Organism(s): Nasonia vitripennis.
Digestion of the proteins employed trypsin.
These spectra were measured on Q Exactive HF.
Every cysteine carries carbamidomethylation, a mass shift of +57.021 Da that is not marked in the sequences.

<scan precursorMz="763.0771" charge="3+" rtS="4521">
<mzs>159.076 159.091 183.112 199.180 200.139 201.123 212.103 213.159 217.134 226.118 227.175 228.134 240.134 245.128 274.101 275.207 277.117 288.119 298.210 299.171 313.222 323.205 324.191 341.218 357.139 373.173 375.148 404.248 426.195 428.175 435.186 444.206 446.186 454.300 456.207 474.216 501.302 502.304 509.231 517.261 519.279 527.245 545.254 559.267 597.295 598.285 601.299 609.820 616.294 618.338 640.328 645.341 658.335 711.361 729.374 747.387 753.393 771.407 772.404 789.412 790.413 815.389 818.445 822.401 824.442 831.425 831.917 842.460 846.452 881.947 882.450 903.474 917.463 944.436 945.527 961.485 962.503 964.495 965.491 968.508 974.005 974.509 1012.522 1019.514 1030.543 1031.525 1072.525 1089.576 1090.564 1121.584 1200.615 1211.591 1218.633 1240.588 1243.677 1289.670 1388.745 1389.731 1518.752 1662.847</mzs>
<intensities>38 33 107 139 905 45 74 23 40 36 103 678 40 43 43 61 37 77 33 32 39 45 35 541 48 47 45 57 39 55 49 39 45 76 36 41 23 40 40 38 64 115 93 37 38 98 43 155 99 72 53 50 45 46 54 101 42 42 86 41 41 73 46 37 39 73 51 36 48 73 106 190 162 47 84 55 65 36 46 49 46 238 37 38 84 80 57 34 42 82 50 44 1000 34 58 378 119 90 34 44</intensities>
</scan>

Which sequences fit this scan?
NILIATGSEVAPFAGVEVDEKK, probability 99%

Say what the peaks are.
  159.076 TG internal
  199.180 IL-CO internal
  200.139 a2
  217.134 PF-CO internal
  227.175 IL internal
  228.134 b2
  245.128 PF internal
  274.101 GSE internal
  275.207 y2
  298.210 LIA internal
  313.222 a3
  323.205 b3-H2O
  324.191 b3-NH3
  341.218 b3
  373.173 DEK internal
  375.148 TGSE internal
  404.248 y3
  454.300 b4
  519.279 y4
  601.299 y11-NH3²⁺
  609.820 y11²⁺
  618.338 y5
  645.341 y12²⁺
  729.374 y6-H2O
  747.387 y6
  831.425 y16²⁺
  846.452 y7
  881.947 y17²⁺
  882.450 b9-NH3
  903.474 y8
  917.463 y18²⁺
  965.491 y19-NH3²⁺
  974.005 y19²⁺
  974.509 y9
  1030.543 y20²⁺
  1121.584 y10
  1200.615 y11-H2O
  1218.633 y11
  1289.670 y12
  1388.745 y13

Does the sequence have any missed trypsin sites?
1 found, after K21.

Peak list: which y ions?
y2, y3, y4, y5, y6, y7, y8, y9, y10, y11, y12, y13, y16, y17, y18, y19 and y20.

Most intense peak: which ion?
m/z: 1218.633 | Ion: y11 | Description: the last 11 residues (PFAGVEVDEKK), charge 1+

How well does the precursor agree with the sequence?
m/z (calc) = 763.0775; error = -0.5 ppm.